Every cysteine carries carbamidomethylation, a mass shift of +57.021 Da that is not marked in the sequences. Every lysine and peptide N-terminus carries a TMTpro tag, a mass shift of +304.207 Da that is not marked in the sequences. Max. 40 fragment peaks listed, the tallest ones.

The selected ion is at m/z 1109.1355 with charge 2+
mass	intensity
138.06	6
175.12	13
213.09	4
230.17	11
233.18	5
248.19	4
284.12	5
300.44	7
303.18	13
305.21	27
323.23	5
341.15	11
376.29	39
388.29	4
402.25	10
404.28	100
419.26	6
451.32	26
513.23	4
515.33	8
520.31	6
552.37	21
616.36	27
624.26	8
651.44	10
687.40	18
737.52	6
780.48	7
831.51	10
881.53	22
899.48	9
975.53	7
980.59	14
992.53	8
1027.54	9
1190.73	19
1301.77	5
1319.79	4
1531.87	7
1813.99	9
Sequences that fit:
1) VPDAPDQPIVTEVTK (prob. 0.99)
Modified residues: only the fixed ones; Calculated mass: 2216.2549 Da; Error: +0.7 ppm; Share of listed intensity explained: 73%; Organism: Homo sapiens; Observed mass: 2216.256 Da; Residues whose order the peaks leave open: P2-D3, P5-D6, P8-I9
Fragment annotation: 213.09 int PD, 284.12 int PDA, 305.21 whole tag, 341.15 int PDQ, 376.29 a1, 404.28 b1, 451.32 y1, 552.37 y2, 616.36 b3, 624.26 int PDAPDQ, 651.44 y3, 687.40 b4, 780.48 y4, 881.53 y5, 899.48 b6, 980.59 y6, 1027.54 b7, 1190.73 y8, 1301.77 y9-NH3, 1813.99 y14

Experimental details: Sample species: Homo sapiens. Digestion protease: trypsin. Note that the instrument was Q Exactive HF-X. Note that fragments of known charge are reported as if singly charged.